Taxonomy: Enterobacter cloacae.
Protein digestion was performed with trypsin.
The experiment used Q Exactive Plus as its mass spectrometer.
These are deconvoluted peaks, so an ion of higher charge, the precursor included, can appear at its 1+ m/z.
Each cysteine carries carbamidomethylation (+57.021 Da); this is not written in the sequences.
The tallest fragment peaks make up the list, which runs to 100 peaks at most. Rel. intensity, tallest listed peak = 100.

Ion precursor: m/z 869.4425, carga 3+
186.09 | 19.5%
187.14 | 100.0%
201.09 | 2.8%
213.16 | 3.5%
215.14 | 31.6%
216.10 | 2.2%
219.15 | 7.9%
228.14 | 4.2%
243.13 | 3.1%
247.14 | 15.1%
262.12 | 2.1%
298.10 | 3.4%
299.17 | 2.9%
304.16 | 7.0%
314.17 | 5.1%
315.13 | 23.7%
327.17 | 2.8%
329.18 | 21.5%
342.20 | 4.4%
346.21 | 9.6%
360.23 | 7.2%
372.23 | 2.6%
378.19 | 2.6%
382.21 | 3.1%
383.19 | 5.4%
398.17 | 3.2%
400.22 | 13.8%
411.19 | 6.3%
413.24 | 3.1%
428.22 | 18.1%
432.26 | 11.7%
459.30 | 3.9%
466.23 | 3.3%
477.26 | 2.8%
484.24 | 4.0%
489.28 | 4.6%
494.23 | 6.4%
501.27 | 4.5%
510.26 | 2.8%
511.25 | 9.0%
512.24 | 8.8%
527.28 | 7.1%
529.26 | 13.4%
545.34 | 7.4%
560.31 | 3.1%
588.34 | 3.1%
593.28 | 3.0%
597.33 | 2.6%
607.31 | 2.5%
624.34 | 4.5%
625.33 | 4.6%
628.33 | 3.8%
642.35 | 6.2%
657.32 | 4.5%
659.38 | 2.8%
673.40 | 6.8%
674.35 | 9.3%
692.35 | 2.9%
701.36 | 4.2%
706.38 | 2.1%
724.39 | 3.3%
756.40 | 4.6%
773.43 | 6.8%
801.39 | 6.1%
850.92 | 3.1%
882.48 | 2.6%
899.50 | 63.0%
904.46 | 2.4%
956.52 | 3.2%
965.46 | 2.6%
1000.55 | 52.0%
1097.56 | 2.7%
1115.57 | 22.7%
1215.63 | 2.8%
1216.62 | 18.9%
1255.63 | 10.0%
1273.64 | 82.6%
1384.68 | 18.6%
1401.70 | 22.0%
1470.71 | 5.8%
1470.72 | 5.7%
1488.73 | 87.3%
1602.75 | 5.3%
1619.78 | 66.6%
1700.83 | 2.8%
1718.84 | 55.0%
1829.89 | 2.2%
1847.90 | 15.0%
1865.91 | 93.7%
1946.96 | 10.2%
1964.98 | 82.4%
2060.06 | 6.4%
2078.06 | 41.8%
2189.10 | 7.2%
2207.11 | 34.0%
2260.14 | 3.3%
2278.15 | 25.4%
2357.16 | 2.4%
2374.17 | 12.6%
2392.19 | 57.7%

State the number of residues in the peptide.
Residue count: 23.

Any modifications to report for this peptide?
No, nothing to report.

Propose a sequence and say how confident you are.
TLNAEIVFVMSQGTDTPEQLKER (secure)

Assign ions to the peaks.
304.16 = y2; 432.26 = y3; 545.34 = y4; 673.40 = y5; 899.50 = y7; 1000.55 = y8; 1115.57 = y9; 1216.62 = y10; 1273.64 = y11; 1401.70 = y12; 1488.73 = y13; 1619.78 = y14; 1718.84 = y15; 1865.91 = y16; 1964.98 = y17; 2078.06 = y18; 2207.11 = y19; 2278.15 = y20; 2392.19 = y21; 215.14 = b2; 329.18 = b3; 400.22 = b4; 529.26 = b5; 642.35 = b6; 882.48 = y7-NH3; 1097.56 = y9-H2O; 1255.63 = y11-H2O; 1384.68 = y12-NH3; 692.35 = y12-H2O++; 1470.72 = y13-H2O; 1602.75 = y14-NH3; 801.39 = y14-H2O++; 1700.83 = y15-H2O; 850.92 = y15-H2O++; 1847.90 = y16-H2O; 1946.96 = y17-H2O; 2060.06 = y18-H2O; 2189.10 = y19-H2O; 2260.14 = y20-H2O; 2374.17 = y21-H2O; 382.21 = b4-H2O; 383.19 = b4-NH3; 511.25 = b5-H2O; 512.24 = b5-NH3; 624.34 = b6-H2O; 724.39 = b7-NH3; 187.14 = a2; 372.23 = a4; 501.27 = a5; 186.09 = int. NA; 201.09 = int. AE; 213.16 = int. IV; 216.10 = int. SQ; 219.15 = int. VF-CO; 228.14 = int. LN; 243.13 = int. EI; 247.14 = int. VF; 299.17 = int. LNA; 314.17 = int. AEI; 315.13 = int. NAE; 342.20 = int. EIV; 346.21 = int. VFV; 360.23 = int. IVF; 378.19 = int. FVM; 428.22 = int. LNAE; 459.30 = int. IVFV; 489.28 = int. EIVF